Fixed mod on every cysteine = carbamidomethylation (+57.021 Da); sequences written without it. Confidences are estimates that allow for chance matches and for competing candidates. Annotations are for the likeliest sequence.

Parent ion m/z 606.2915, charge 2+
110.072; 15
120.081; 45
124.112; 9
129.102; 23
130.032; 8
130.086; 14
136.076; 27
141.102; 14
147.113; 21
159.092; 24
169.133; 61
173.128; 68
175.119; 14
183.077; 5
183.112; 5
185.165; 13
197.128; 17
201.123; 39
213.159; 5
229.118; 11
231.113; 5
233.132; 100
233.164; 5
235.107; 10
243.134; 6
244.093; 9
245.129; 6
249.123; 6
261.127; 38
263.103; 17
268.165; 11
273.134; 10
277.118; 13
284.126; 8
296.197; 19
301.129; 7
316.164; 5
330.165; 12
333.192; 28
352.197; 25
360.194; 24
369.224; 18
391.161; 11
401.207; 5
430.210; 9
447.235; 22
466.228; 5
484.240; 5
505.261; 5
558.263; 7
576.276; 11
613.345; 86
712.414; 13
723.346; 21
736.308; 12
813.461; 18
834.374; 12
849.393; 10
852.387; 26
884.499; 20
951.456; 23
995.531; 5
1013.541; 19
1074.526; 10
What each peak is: y1 +K = 147.11, y2 +W = 333.19, y3 +N = 447.24, y4 +E = 576.28, y5 +F = 723.35, y6 +E = 852.39, y7 +V = 951.46, b2 +M(+15.99)L = 261.13, b3 +V = 360.19, y1-H2O = 129.10, y1-NH3 = 130.09, y2-NH3 = 316.16, y3-NH3 = 430.21, y4-H2O = 558.26, y6-H2O = 834.37, b2-CH4SO = 197.13, b3-CH4SO = 296.20, a2 = 233.13, internal-FEN = 391.16, imm F = 120.08, imm W = 159.09
Candidates:
1) M(+15.99)LVEFENWK, 0.99
PTMs: oxidation on M1; Calculated monoisotopic mass: 1210.5692 Da; Precursor mass error: -0.7 ppm; Intensity explained: 42%; Bonds covered: 7 of 8; Measured neutral mass: 1210.568 Da

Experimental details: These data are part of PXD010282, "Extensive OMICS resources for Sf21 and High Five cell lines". Species listed for the study: Spodoptera frugiperda and Trichoplusia ni. Sample conditions: strain: Sf21; material: cells; extract: tryptic peptides, high pH reversed-phase prefractionated; method: MaxQuant Andromeda peak list, HCD FTMS. Digestion was done with trypsin. Fragment m/z values are singly charged equivalents where a charge could be assigned, and as recorded otherwise.